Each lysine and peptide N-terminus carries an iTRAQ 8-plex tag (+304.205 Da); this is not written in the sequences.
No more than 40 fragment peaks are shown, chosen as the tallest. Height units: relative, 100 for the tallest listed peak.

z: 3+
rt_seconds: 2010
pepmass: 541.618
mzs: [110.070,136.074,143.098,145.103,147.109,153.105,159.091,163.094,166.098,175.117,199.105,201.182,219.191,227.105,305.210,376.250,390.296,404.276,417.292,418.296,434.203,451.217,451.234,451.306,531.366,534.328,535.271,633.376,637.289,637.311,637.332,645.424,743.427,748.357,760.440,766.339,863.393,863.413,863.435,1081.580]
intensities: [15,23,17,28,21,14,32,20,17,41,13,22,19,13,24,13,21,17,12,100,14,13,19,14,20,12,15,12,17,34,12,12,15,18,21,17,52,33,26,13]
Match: IINDPEWFER
Confidence: very high, 99%
Chemical formula: C68[13C]7H111N18[15N]O21 | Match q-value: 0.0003 | Organism: Thermococcus eurythermalis | Order not shown by the fragments: I2-N3, F8-E9
Peak labels: immonium W (159.091); y1 (175.117); int. PE (227.105); a1 (390.296); b1 (418.296); y3-NH3 (434.203); y3 (451.234); y4 (637.311); b3 (645.424); b4-NH3 (743.427); b4 (760.440); y5 (766.339); y6 (863.413)

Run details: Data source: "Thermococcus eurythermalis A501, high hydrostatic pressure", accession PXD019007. Material from Thermococcus eurythermalis was analysed. Conditions of this sample: strain: A501; material: cells; medium: Thermococcales rich medium; genome: CP008887-CP008888. The protein sample was treated with trypsin for digestion. The peptides were measured on TripleTOF 5600.